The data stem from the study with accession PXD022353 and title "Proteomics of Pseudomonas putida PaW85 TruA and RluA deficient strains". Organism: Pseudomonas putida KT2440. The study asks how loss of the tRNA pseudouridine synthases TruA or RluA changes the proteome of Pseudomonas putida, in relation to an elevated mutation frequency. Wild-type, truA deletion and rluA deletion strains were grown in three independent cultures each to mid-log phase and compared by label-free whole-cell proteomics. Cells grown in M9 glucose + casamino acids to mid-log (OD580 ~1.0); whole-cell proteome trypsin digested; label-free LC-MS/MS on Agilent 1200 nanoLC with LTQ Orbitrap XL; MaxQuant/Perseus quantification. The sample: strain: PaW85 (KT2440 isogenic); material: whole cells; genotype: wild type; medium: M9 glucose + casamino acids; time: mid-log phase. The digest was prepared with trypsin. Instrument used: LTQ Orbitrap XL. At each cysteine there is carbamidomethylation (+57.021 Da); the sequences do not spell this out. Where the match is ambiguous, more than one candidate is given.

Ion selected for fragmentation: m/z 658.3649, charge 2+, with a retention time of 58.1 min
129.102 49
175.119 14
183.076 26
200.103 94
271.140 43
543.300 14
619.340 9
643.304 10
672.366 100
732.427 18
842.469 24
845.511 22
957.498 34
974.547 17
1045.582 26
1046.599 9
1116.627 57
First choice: AQAAEIIEQSKK - 99%
Bond coverage: 6 of 11
Protein's organism: Pseudomonas putida
Observed mass: 1314.715 Da
Residues the ladder does not order: A1-Q2, E8-K12
Fragment ions:
129.10	y1-H2O
183.08	b2-NH3
200.10	b2
271.14	b3
619.34	y5
732.43	y6
845.51	y7
974.55	y8
1045.58	y9
1116.63	y10
Further peaks fit a co-eluting peptide: NDKDGIPATVER, 2+, precursor 657.84. Ions: y1 175.12, b6 643.30, y6 672.37, y8 842.47, y9 957.50